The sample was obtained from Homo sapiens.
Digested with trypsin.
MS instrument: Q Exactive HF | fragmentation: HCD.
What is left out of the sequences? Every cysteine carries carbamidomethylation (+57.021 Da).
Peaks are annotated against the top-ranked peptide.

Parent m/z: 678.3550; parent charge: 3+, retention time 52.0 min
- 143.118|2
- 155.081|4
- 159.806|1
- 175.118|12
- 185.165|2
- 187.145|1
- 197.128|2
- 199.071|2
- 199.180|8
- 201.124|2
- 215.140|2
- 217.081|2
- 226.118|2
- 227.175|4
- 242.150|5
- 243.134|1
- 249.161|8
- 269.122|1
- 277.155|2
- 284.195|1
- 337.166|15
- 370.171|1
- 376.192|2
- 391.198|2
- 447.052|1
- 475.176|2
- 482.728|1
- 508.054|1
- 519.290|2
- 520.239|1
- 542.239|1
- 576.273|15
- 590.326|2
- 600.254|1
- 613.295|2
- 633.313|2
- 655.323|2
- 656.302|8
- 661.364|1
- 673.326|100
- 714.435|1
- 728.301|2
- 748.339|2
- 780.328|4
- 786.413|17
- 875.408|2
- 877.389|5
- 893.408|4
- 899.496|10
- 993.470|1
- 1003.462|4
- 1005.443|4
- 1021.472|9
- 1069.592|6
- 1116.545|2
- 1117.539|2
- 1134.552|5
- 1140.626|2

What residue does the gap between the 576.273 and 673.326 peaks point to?
The interval measures 97.053 and matches proline (P), residue mass 97.053.

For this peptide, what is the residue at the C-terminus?
R = arginine.

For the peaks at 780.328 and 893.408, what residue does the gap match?
The peaks are 113.080 apart, matching leucine or isoleucine (L/I) with residue mass 113.084.

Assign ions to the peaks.
y1 at 175.118, y5 at 576.273, y6 at 673.326, y6^2 at 337.166, y7 at 786.413, y8 at 899.496, y10 at 1069.592, y11 at 1140.626, b2 at 277.155, b7 at 780.328, b8 at 893.408, b10 at 1021.472, b11 at 1134.552, y6-H2O at 655.323, y6-NH3 at 656.302, b8-H2O at 875.408, b10-H2O at 1003.462, b11-H2O at 1116.545, b11-NH3 at 1117.539, a2 at 249.161, internal-PG at 155.081, internal-LL-CO at 199.180, internal-LL at 227.175, internal-LQ at 242.150, internal-GLL at 284.195, internal-PGSQ at 370.171

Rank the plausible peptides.
YLQGTGCIAGLLLPGSQER
Posterior probability: 99%
Next best: -

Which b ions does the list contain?
b2, b7, b8, b10 and b11.